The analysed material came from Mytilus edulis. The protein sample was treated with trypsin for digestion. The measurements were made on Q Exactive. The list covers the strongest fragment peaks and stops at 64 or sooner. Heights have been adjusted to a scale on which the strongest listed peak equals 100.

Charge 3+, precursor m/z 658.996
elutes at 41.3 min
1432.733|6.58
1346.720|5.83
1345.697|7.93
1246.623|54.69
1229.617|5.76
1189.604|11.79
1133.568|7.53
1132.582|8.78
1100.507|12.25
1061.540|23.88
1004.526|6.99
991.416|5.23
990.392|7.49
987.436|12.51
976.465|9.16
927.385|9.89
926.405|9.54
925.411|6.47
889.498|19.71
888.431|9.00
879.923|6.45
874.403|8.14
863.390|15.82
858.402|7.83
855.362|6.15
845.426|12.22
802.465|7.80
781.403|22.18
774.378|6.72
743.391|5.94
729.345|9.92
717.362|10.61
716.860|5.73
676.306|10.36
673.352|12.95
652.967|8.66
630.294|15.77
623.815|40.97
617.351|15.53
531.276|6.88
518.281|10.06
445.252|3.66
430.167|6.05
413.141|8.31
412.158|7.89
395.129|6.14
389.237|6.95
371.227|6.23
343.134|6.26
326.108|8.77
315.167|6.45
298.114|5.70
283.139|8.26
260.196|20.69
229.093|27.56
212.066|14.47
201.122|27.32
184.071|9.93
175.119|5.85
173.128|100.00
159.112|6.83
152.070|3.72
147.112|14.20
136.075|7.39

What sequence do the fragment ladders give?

From precursor m/z 658.996 and charge 3+, the neutral mass comes to 1973.966 Da.

Take water plus a proton (19.018) as the start and read the y series from the C-terminus:
y1 147.112: +128.094 = K
y2 260.196: +113.084 = L/I
y3 389.237: +129.041 = E
y4 518.281: +129.044 = E
y5 617.351: +99.070 = V
y7 802.465: +185.114 = a gap, perhaps G + K
y8 889.498: +87.033 = S
y9 1004.526: +115.028 = D
y10 1061.540: +57.014 = G
y11 1132.582: +71.042 = A
y12 1189.604: +57.022 = G
y13 1246.623: +57.019 = G
y14 1345.697: +99.074 = V
y15 1432.733: +87.036 = S
Delta (MH+ - last y): 542.24 = residues left unassigned

Reading from the N-terminal end, the b series starts at a proton (1.007):
b2 201.122: +200.115 = a gap, perhaps L/I + S, or T + V
b3 315.167: +114.045 = N
b? 729.345: +414.178 = residues left unassigned

From b 315.167, y 1432.733 and the neutral mass: 228.08 = a gap, perhaps M + P, or N + N

These steps get as far as (200.115 Da)N(228.08 Da)SVGGAGDS(185.114 Da)VEELK, leaving the gaps open. Each L may be isoleucine.

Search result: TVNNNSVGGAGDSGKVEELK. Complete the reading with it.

TV weighs 200.116, for the gap of 200.115.
NN weighs 228.086, for the gap of 228.08.
GK weighs 185.116, for the gap of 185.114.
Its calculated mass is 1973.965 Da, and the precursor gives 1973.966.

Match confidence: 0.99
Peak assignments:
mz,ion
147.112,y1
173.128,a2
201.122,b2
229.093,int(NN)
260.196,y2
315.167,b3
343.134,int(NNN)
371.227,y3-H2O
389.237,y3
430.167,int(NNNS)
445.252,y8 2+
518.281,y4
531.276,y10 2+
617.351,y5
623.815,y13 2+
673.352,y14 2+
716.860,y15 2+
729.345,b7
802.465,y7
858.402,b18 2+
889.498,y8
1004.526,y9
1061.540,y10
1132.582,y11
1189.604,y12
1229.617,y13-NH3
1246.623,y13
1345.697,y14
1432.733,y15